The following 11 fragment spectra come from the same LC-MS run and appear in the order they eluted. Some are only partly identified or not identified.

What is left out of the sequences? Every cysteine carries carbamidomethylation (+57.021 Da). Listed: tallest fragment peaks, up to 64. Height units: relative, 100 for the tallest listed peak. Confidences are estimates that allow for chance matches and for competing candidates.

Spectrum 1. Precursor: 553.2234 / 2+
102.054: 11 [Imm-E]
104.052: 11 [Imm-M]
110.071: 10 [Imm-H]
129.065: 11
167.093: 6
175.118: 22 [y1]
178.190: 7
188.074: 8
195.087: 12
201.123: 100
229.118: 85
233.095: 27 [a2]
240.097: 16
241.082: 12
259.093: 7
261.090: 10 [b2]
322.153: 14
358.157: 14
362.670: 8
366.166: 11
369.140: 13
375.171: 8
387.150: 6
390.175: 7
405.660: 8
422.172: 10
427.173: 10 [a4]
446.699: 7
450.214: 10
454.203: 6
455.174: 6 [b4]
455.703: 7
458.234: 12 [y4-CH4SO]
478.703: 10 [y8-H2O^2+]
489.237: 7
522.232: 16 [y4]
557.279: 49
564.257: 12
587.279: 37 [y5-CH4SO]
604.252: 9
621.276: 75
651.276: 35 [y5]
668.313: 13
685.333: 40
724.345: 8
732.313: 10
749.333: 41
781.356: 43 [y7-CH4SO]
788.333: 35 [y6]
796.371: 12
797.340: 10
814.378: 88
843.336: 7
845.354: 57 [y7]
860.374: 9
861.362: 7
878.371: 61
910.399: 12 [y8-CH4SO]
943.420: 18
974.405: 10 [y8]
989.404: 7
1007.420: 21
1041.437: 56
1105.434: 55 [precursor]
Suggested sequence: MEGHEAM(ox)ER 0.99
Mods: oxidation on M7; Chemical formula: C42H68N14O17S2; Share of listed intensity explained: 31%; Backbone bonds with an ion: 6 of 8; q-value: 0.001; Observed mass: 1104.432 Da
Looks chimeric with: VEEQGNQM(ox)R, charge 2, m/z 553.75; its peaks: 229.118 b2, 322.153 y2, 450.214 y3, 564.257 y4, 621.276 y5, 749.333 y6, 878.371 y7, 1007.420 y8

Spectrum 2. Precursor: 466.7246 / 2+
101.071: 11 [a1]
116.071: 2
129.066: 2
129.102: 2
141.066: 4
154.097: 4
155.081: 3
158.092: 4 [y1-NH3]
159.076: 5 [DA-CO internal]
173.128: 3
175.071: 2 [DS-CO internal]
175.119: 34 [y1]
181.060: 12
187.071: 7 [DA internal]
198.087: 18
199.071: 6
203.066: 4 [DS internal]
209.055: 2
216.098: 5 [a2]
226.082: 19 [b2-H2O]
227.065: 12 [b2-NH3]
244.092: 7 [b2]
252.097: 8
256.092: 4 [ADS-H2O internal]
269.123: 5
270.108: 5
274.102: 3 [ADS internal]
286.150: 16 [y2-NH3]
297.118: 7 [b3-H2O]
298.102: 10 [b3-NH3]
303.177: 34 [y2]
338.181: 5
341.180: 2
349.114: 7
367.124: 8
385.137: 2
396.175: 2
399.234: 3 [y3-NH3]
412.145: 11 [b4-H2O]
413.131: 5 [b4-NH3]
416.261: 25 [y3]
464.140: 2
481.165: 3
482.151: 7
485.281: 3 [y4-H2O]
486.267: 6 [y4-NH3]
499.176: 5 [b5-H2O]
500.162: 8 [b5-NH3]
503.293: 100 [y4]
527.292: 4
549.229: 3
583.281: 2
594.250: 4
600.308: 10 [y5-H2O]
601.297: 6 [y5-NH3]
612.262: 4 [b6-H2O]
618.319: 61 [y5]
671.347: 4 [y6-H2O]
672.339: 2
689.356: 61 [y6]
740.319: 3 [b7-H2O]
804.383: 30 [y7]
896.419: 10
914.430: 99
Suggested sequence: QDADSLQR 0.99
Mods: none; Chemical formula: C36H61N13O16; Share of listed intensity explained: 69%; Backbone bonds with an ion: 7 of 7; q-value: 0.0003; Observed mass: 931.435 Da

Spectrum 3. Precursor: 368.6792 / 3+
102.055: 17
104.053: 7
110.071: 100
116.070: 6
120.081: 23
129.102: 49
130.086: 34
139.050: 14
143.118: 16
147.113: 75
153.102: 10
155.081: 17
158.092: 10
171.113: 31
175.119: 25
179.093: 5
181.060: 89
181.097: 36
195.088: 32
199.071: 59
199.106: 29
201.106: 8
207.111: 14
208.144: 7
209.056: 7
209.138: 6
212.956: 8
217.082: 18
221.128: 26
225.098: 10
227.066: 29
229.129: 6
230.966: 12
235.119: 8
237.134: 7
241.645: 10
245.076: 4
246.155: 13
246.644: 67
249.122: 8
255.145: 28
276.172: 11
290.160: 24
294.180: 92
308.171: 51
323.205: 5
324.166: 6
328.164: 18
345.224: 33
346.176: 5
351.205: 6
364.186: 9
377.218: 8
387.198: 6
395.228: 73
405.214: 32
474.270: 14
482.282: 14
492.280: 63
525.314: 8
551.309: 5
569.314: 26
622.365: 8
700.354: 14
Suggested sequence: unidentified
Observed mass: 1103.016 Da

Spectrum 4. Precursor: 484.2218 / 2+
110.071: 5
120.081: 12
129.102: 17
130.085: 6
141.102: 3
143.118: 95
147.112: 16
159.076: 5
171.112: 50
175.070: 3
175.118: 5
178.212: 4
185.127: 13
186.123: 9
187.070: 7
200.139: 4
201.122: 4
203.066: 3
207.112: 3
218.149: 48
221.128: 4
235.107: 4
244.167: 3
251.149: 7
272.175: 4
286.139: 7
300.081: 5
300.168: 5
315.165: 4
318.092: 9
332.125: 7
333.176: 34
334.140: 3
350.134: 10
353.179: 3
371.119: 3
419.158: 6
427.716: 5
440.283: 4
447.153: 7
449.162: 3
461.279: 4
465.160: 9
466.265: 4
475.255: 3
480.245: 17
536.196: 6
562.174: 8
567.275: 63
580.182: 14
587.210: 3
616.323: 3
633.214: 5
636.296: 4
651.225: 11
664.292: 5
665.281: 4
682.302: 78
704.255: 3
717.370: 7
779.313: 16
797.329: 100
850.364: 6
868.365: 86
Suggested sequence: unidentified
Observed mass: 966.429 Da

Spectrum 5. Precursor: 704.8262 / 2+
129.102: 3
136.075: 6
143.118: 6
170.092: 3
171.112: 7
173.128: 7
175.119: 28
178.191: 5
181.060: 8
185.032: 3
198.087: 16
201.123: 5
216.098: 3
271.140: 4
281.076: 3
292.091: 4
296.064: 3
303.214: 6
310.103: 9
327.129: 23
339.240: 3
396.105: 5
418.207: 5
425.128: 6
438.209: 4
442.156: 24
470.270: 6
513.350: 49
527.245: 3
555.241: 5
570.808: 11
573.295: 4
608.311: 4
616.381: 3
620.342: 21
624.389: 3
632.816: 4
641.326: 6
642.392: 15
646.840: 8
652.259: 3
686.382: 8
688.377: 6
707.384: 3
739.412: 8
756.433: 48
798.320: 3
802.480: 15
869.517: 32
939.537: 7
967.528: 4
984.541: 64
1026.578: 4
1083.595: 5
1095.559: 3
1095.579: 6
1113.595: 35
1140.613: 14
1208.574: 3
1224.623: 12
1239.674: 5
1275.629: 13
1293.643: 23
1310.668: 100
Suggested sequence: no reliable match
Observed mass: 1407.638 Da

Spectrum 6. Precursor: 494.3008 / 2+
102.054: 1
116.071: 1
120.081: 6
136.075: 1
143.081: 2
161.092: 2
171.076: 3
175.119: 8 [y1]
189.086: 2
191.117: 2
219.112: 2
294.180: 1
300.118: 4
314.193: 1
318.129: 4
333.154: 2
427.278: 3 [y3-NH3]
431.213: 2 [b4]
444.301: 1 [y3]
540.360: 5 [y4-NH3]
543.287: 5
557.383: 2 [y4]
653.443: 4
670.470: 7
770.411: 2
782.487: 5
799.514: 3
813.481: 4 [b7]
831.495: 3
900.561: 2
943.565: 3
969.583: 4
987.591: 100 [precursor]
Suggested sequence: TLTDLRLR 0.75 / MLWLRLR 0.15
Another sequence also explains some of the peaks.
Observed mass: 986.587 Da

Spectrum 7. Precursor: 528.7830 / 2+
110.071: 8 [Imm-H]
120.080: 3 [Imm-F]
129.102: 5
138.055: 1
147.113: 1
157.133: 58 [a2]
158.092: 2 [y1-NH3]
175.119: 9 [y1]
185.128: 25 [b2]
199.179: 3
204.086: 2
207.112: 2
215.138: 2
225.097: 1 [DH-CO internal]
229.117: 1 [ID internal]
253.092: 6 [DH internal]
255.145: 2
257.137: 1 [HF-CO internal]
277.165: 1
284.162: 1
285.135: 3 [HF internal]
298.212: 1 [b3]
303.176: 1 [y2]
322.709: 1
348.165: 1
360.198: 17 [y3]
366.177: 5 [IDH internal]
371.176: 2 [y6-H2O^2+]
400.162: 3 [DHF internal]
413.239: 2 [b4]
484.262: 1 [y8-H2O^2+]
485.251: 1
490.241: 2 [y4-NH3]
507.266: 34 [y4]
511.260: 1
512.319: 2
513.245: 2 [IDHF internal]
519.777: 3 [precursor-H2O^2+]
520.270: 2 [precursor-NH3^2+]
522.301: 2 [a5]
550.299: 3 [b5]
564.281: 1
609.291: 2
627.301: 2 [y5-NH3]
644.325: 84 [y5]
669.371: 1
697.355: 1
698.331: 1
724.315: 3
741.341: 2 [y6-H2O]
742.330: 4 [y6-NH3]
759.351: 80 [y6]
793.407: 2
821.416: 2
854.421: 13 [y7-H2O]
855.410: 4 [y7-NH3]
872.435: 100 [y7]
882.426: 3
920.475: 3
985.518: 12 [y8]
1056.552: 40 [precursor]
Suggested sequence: AIIDHFGQR 0.99
Mods: none; Chemical formula: C47H73N15O13; Share of listed intensity explained: 92%; Backbone bonds with an ion: 8 of 8; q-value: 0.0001; Observed mass: 1055.551 Da

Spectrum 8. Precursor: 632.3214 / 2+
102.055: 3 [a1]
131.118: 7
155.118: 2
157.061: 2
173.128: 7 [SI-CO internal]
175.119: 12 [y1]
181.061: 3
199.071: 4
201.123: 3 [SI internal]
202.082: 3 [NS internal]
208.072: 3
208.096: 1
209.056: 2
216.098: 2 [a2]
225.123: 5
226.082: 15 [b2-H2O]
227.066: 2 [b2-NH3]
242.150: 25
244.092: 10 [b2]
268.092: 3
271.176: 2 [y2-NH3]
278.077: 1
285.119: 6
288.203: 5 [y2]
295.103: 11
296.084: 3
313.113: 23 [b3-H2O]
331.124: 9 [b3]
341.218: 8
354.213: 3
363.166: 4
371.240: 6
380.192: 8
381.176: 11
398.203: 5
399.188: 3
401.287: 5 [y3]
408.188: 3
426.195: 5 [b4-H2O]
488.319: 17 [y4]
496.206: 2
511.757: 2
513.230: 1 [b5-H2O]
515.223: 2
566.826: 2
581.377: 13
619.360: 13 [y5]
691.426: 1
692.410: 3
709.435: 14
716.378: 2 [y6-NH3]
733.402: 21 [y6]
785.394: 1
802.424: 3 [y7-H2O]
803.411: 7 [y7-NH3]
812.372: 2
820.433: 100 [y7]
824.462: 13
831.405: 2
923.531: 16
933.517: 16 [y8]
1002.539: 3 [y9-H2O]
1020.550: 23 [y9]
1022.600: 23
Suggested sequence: ENSISNMSLLR 0.99
Mods: none; Chemical formula: C51H90N16O19S; Share of listed intensity explained: 58%; Backbone bonds with an ion: 9 of 10; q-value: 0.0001; Observed mass: 1262.628 Da

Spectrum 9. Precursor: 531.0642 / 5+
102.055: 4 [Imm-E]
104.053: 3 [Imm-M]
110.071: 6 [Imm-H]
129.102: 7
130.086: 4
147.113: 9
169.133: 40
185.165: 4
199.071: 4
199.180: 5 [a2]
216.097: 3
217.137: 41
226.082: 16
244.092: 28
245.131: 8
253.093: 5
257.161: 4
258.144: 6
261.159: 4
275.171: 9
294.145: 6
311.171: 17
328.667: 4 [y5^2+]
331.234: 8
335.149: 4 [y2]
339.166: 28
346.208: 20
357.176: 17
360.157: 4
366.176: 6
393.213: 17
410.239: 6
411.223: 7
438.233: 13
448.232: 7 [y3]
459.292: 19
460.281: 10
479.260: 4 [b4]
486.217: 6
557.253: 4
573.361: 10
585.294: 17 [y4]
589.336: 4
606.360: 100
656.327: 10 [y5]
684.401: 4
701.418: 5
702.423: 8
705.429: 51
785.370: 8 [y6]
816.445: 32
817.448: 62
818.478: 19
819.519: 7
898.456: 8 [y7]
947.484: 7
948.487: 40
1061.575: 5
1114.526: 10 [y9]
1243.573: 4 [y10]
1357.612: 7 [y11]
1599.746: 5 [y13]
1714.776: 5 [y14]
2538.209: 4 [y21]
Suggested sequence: ILDHLTMIDNKNESELEAHLCR 0.90
Mods: only the fixed ones; Chemical formula: C111H183N33O38S2; Share of listed intensity explained: 13%; Backbone bonds with an ion: 13 of 21; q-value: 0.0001; Observed mass: 2650.285 Da

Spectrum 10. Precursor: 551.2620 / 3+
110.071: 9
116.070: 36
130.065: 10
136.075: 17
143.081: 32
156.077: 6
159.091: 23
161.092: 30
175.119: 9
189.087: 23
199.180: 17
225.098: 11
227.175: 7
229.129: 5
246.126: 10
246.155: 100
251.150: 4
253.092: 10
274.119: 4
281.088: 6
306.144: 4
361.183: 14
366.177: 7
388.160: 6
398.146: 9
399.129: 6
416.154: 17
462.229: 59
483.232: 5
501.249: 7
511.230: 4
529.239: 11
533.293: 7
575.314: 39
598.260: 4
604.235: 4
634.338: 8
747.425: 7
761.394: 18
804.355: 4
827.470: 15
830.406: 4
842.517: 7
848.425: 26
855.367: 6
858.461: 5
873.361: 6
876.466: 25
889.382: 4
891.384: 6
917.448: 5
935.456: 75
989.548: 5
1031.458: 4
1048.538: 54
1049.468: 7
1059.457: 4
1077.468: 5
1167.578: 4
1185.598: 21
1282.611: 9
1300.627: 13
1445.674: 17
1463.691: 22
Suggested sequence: none found
Observed mass: 1650.764 Da

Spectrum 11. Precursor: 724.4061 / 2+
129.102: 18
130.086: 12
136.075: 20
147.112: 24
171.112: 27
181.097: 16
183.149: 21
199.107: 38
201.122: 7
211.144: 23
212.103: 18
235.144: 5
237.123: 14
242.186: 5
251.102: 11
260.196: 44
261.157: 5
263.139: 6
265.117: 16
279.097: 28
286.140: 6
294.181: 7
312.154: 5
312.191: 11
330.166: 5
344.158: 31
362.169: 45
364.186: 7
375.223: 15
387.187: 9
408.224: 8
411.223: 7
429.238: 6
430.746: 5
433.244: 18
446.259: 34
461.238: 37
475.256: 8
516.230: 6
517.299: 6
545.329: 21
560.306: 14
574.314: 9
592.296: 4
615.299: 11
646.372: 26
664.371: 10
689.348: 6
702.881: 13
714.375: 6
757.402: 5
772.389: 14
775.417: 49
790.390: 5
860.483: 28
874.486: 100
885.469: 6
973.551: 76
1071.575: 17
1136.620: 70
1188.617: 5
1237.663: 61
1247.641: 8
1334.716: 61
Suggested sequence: none found
Observed mass: 1446.798 Da

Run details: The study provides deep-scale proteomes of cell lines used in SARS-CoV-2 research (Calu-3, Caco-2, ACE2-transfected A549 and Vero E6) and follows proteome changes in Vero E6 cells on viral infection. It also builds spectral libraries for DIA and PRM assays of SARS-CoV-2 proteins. Proteins were digested with trypsin. Instrument for these spectra: Orbitrap Fusion Lumos.